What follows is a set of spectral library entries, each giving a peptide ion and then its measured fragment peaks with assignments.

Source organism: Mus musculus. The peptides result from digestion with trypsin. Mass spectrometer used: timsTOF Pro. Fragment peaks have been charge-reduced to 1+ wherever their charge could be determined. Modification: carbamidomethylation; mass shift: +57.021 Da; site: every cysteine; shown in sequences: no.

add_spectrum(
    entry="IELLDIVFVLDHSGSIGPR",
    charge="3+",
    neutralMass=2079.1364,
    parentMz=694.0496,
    mz=[215.137, 229.117, 229.130, 233.164, 234.094, 243.131, 244.130, 304.159, 329.181, 342.198, 344.129, 355.144, 356.215, 366.172, 383.143, 405.714, 408.182, 427.291, 441.264, 453.234, 457.237, 459.261, 469.297, 471.239, 475.249, 489.263, 504.285, 510.773, 511.260, 520.274, 529.306, 531.310, 538.329, 574.320, 584.323, 585.328, 586.330, 588.334, 602.359, 618.777, 634.145, 644.810, 653.431, 666.380, 673.360, 688.346, 701.415, 716.432, 727.813, 750.418, 750.930, 752.671, 762.310, 774.402, 782.267, 806.618, 810.425, 811.393, 849.282, 851.426, 859.960, 868.469, 874.478, 875.499, 907.396, 911.512, 919.214, 925.447, 928.448, 944.487, 960.517, 984.035, 984.502, 985.535, 989.406, 1020.506, 1022.502, 1036.410, 1038.542, 1039.529, 1040.515, 1042.576, 1081.384, 1113.571, 1114.623, 1137.595, 1154.575, 1167.647, 1273.660, 1284.668, 1284.679, 1346.679, 1383.744, 1384.720, 1496.832, 1611.844, 1724.935, 1838.013, 2019.999, 2527.221],
    intensity=[65, 207, 56, 100, 62, 237, 139, 114, 55, 547, 74, 57, 321, 56, 71, 136, 63, 104, 67, 174, 69, 62, 73, 220, 321, 124, 74, 73, 81, 75, 110, 109, 112, 168, 124, 127, 246, 169, 137, 94, 82, 96, 78, 87, 284, 87, 117, 79, 97, 190, 70, 84, 94, 92, 72, 65, 596, 80, 60, 99, 78, 117, 74, 60, 61, 71, 76, 549, 91, 58, 53, 55, 44, 150, 53, 124, 79, 39, 182, 315, 87, 48, 55, 61, 58, 449, 59, 65, 41, 680, 476, 67, 766, 84, 105, 1000, 747, 861, 137, 56],
    ann=["a2", "int. LD", "", "", "", "b2", "", "", "", "", "", "", "b3", "", "", "y8^2+", "", "", "", "", "", "", "b4", "", "", "", "", "y10-H2O^2+", "y10-NH3^2+", "", "y5", "", "", "", "b5", "", "y6", "", "", "", "", "", "", "", "y7", "", "", "", "", "", "", "", "", "", "", "", "y8", "", "", "", "", "", "", "", "", "", "", "y9", "", "", "", "y18^2+", "", "", "", "y10-H2O", "", "", "y10", "", "", "", "", "", "", "y11", "", "", "", "y12", "", "", "y13", "", "y14", "y15", "y16", "y17", "", ""]
)
Confidence in the match: 0.99

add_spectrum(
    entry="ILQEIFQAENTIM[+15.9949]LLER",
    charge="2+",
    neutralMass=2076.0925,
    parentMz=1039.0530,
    mz=[270.142, 355.231, 357.236, 358.209, 363.146, 402.197, 437.215, 451.234, 456.276, 467.251, 484.273, 484.725, 503.280, 516.280, 541.264, 542.226, 550.262, 556.330, 578.230, 579.175, 594.319, 597.350, 611.266, 613.362, 615.363, 633.347, 634.348, 646.319, 662.209, 690.291, 708.344, 712.323, 740.881, 743.443, 746.883, 751.373, 759.405, 762.419, 776.388, 790.443, 823.391, 827.498, 839.446, 855.471, 867.413, 873.486, 876.394, 893.509, 908.455, 921.433, 922.428, 925.513, 925.971, 940.422, 951.510, 986.525, 1005.549, 1008.556, 1030.130, 1030.511, 1032.052, 1036.660, 1045.584, 1091.537, 1096.267, 1118.564, 1129.238, 1130.403, 1133.903, 1134.578, 1142.610, 1149.937, 1161.256, 1187.581, 1205.619, 1206.638, 1208.795, 1265.638, 1269.691, 1271.734, 1282.864, 1287.631, 1288.620, 1297.040, 1318.648, 1322.756, 1333.678, 1344.176, 1344.696, 1386.682, 1429.396, 1436.066, 1481.738, 1493.757, 1529.823, 1530.684, 1564.315, 1639.956, 1805.036, 2079.069],
    intensity=[207, 133, 113, 205, 217, 136, 248, 189, 117, 96, 1000, 232, 183, 142, 170, 117, 274, 195, 141, 140, 152, 491, 136, 203, 279, 136, 177, 238, 96, 154, 131, 136, 109, 129, 117, 170, 127, 127, 164, 289, 138, 82, 76, 123, 144, 148, 88, 146, 232, 55, 99, 62, 148, 70, 129, 115, 168, 107, 105, 123, 123, 253, 109, 357, 138, 115, 135, 201, 271, 343, 129, 148, 172, 152, 423, 66, 185, 137, 99, 99, 168, 94, 109, 215, 156, 137, 184, 141, 154, 144, 197, 158, 360, 98, 168, 78, 154, 46, 306, 602],
    ann=["", "b3", "", "", "", "", "", "", "", "b4-NH3", "b4", "", "y8^2+", "", "", "", "", "", "", "", "y10-H2O^2+", "b5", "", "", "", "", "", "", "", "", "", "", "y12^2+", "", "", "", "", "", "", "y6", "", "y7-CH4SO", "", "b7-NH3", "", "y7-H2O", "", "", "", "", "", "b8-H2O", "y15^2+", "", "", "", "y8", "", "", "", "", "", "", "", "", "", "", "", "", "y9", "", "", "", "", "y10", "", "", "", "", "", "", "", "", "", "", "", "y11", "", "", "", "", "", "", "", "y13-CH4SO", "", "", "", "", ""]
)
Confidence in the match: 0.99

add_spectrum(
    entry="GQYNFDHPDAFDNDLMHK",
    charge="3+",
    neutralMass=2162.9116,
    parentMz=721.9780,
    mz=[229.114, 239.130, 260.091, 272.074, 281.137, 295.137, 316.151, 325.186, 371.716, 372.156, 379.186, 400.157, 400.170, 412.129, 415.208, 447.171, 447.201, 452.254, 463.195, 464.299, 494.204, 515.202, 525.234, 529.196, 529.305, 541.260, 541.298, 556.267, 563.211, 566.327, 576.214, 643.252, 643.308, 651.784, 660.642, 662.250, 677.856, 680.542, 685.342, 690.961, 715.979, 740.339, 747.273, 758.362, 760.300, 780.678, 788.372, 790.806, 820.885, 823.736, 835.337, 836.412, 845.351, 855.407, 872.398, 875.390, 889.350, 899.441, 899.487, 909.888, 926.390, 934.523, 946.418, 955.460, 966.400, 989.923, 990.422, 995.547, 1009.346, 1018.042, 1019.457, 1031.996, 1045.452, 1065.506, 1073.413, 1090.483, 1091.519, 1097.469, 1128.632, 1162.044, 1168.513, 1188.509, 1205.555, 1208.542, 1223.642, 1232.419, 1257.653, 1263.460, 1302.518, 1302.563, 1303.578, 1318.677, 1363.528, 1368.479, 1419.955, 1516.607, 1799.750, 1815.771, 1826.750, 1960.845],
    intensity=[185, 213, 189, 165, 339, 75, 253, 73, 245, 176, 219, 107, 117, 172, 120, 224, 39, 187, 174, 127, 118, 161, 247, 219, 137, 121, 101, 142, 232, 180, 99, 157, 192, 236, 178, 301, 184, 285, 296, 217, 198, 165, 234, 202, 223, 292, 225, 212, 182, 199, 176, 161, 135, 146, 303, 198, 206, 120, 147, 398, 112, 187, 238, 139, 122, 612, 1000, 122, 172, 169, 161, 131, 109, 49, 154, 167, 86, 141, 112, 73, 112, 131, 90, 103, 127, 180, 124, 148, 101, 119, 566, 116, 152, 131, 103, 98, 354, 791, 427, 661],
    ann=["", "", "", "", "", "", "", "", "", "", "y6^2+", "", "", "", "y3", "", "", "", "b4", "", "", "", "", "b9-NH3^2+", "", "", "", "", "", "", "", "", "", "y11^2+", "", "", "", "", "", "", "precursor-H2O^3+", "y6-NH3", "", "", "", "", "", "", "", "", "", "", "", "", "y7", "", "", "", "", "", "", "", "", "", "", "y16^2+", "y16^2+ 13C", "", "", "", "y8", "", "y17-NH3^2+", "", "", "y9", "", "", "", "", "", "y10-NH3", "", "", "", "", "", "", "", "y11", "", "", "", "", "", "", "", "y15", "", "y16-H2O"]
)
Confidence in the match: 0.99

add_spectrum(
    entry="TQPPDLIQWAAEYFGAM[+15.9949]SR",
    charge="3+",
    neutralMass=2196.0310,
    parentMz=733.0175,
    mz=[200.139, 230.107, 286.133, 300.125, 310.138, 315.116, 329.161, 330.161, 342.146, 343.263, 346.194, 359.165, 368.008, 386.176, 392.192, 421.236, 424.743, 435.186, 440.242, 441.175, 442.303, 461.221, 473.247, 480.246, 522.219, 524.722, 536.309, 537.244, 538.234, 539.248, 541.282, 553.335, 567.318, 591.597, 621.318, 634.320, 652.328, 653.645, 658.032, 664.368, 667.289, 684.313, 688.325, 703.342, 708.319, 711.854, 725.346, 756.350, 763.810, 765.404, 783.377, 784.442, 793.426, 808.345, 822.448, 829.371, 847.374, 850.448, 862.436, 874.413, 876.474, 893.471, 900.456, 912.421, 913.420, 921.490, 930.379, 939.509, 952.467, 976.420, 978.446, 983.460, 984.981, 985.461, 993.524, 1010.020, 1044.607, 1047.455, 1049.470, 1055.491, 1061.565, 1071.551, 1079.550, 1103.650, 1112.066, 1118.492, 1121.570, 1123.547, 1150.582, 1219.508, 1265.356, 1274.253, 1284.594, 1285.627, 1304.596, 1331.604, 1333.655, 1432.665, 2854.883, 2950.399],
    intensity=[59, 87, 58, 44, 43, 69, 46, 79, 89, 88, 103, 83, 105, 66, 79, 65, 78, 68, 104, 69, 100, 84, 280, 78, 66, 78, 330, 679, 116, 73, 104, 103, 55, 76, 111, 89, 250, 80, 89, 643, 136, 964, 89, 102, 79, 92, 80, 65, 98, 112, 551, 82, 124, 65, 146, 119, 1000, 105, 46, 50, 96, 652, 50, 78, 177, 312, 53, 87, 81, 613, 79, 232, 247, 103, 96, 76, 46, 839, 142, 99, 148, 46, 106, 47, 59, 263, 342, 53, 48, 41, 117, 42, 70, 40, 104, 69, 41, 85, 81, 522],
    ann=["", "", "", "", "b3-NH3", "", "int. WAA", "", "", "", "", "", "", "", "", "", "", "int. AAEY", "", "", "", "", "y5-CH4SO", "", "b5-NH3", "", "int. PPDLI", "y5", "", "b5", "", "", "", "", "", "b6-H2O", "b6", "", "", "int. PPDLIQ", "y6-NH3", "y6", "", "", "", "", "", "", "", "", "y7-CH4SO", "", "", "", "", "y7-H2O", "y7", "", "", "", "", "b8", "", "y8-CH4SO", "", "", "", "", "", "y8", "", "y9-CH4SO", "", "", "", "", "", "y9", "", "", "", "", "b9", "", "", "y10", "", "", "b10", "", "", "", "", "", "", "", "", "", "", ""]
)
Confidence in the match: 0.99

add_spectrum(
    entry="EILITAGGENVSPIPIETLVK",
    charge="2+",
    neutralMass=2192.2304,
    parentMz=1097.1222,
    mz=[258.109, 278.111, 356.213, 359.267, 372.223, 395.264, 415.217, 425.240, 429.222, 441.298, 443.255, 453.222, 453.235, 470.271, 470.302, 485.259, 500.187, 509.204, 513.275, 524.268, 528.304, 551.315, 557.324, 570.343, 581.305, 582.345, 583.289, 589.346, 604.317, 623.373, 641.385, 652.323, 653.338, 654.394, 657.331, 670.342, 699.417, 726.344, 736.359, 737.408, 742.364, 755.426, 756.381, 758.354, 765.412, 777.430, 799.492, 800.513, 817.916, 822.425, 827.440, 853.948, 854.494, 862.963, 866.448, 884.464, 910.499, 917.420, 918.000, 920.519, 922.000, 927.474, 951.490, 961.523, 967.906, 976.055, 998.517, 1000.518, 1009.626, 1024.908, 1033.965, 1051.377, 1063.521, 1089.518, 1090.540, 1126.686, 1165.776, 1178.731, 1184.608, 1185.586, 1193.623, 1195.722, 1207.640, 1210.242, 1236.680, 1290.457, 1293.222, 1319.660, 1354.726, 1359.731, 1395.768, 1440.828, 1464.530, 1495.830, 1536.264, 1552.835, 1725.963, 2176.241, 2192.091, 2193.216],
    intensity=[46, 70, 45, 81, 46, 34, 52, 99, 71, 76, 70, 68, 82, 68, 106, 70, 63, 60, 103, 251, 74, 89, 74, 183, 98, 55, 77, 71, 117, 90, 77, 451, 149, 89, 120, 52, 80, 41, 54, 38, 43, 94, 58, 54, 215, 68, 247, 163, 77, 301, 172, 86, 69, 138, 120, 125, 80, 61, 41, 68, 69, 44, 49, 88, 50, 43, 94, 62, 187, 71, 72, 138, 125, 145, 88, 129, 68, 72, 79, 88, 56, 88, 268, 195, 30, 49, 71, 51, 92, 50, 80, 46, 47, 47, 33, 94, 149, 140, 143, 1000],
    ann=["", "", "b3", "y3", "", "", "", "", "", "", "", "", "", "", "", "", "", "", "", "", "", "", "", "b5", "", "", "", "y5", "", "b6-H2O", "b6", "", "", "", "", "", "", "", "", "b8-H2O", "", "b8", "", "", "", "", "y7", "", "", "", "", "y17-H2O^2+", "", "y17^2+", "b9-H2O", "b9", "y18-H2O^2+", "", "", "", "", "", "", "", "", "y19^2+", "b10", "", "y9", "", "", "", "", "", "", "", "", "", "b12", "", "", "y11", "", "", "", "", "", "", "", "", "", "", "", "y14", "", "y15", "", "", "", "precursor"]
)
Confidence in the match: 0.99